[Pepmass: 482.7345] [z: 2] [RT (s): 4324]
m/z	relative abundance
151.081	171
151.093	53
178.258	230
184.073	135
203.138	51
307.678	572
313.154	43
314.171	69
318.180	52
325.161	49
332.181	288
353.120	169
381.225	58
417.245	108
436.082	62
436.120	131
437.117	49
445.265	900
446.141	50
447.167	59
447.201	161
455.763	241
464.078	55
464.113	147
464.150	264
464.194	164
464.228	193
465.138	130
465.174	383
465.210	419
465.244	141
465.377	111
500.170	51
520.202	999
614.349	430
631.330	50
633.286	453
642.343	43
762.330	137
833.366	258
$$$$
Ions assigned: y2 +AI at 203.138, y3 +E at 332.181, y4 +I at 445.265, y6 +GE at 631.330, b5 at 520.202, b6 +I at 633.286, b7 +E at 762.330, b8 +A at 833.366, y3-H2O at 314.171
First choice: GEFGEIEAI - near certain, 99%
Modified residues: none; Elemental formula: C43H65N9O16; Precursor error: -0.5 ppm; Matched intensity: 39%; Protein match: Heterogeneous nuclear ribonucleoprotein A/B (HNRNPAB, Q99729); Protein's organism: Homo sapiens

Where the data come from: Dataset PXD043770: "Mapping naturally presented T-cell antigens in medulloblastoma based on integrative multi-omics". Species of origin: Homo sapiens. The sample: material: brain tumor tissue; clinical group: medulloblastoma; extract: HLA class I immunoprecipitation (W6/32). Digestion enzyme: none used. How were the spectra acquired? On Orbitrap Fusion Lumos, using CID.